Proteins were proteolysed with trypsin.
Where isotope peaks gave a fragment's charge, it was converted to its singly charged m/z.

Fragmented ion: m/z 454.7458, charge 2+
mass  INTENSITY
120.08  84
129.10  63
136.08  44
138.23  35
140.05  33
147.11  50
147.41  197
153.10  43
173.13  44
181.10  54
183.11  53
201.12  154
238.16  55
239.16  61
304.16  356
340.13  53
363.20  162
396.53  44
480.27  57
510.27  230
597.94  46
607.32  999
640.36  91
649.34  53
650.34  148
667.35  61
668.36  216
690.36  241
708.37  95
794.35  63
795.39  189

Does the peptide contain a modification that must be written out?
Negative.

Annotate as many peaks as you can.
363.20 is y3, 510.27 is y4, 607.32 is y5, 304.16 is y5^2, 708.37 is y6, 201.12 is b2, 690.36 is y6-H2O, 183.11 is b2-H2O, 173.13 is a2, 120.08 is Imm-F

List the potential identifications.
LSTPFTSR (99%)

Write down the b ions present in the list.
b2.

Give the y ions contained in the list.
y3, y4, y5 and y6.

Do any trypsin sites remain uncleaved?
No.

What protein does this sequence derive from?
Rab-like protein 6 (LOC113492636, A0A7E5VCI7, Trichoplusia ni), residues 442 to 449.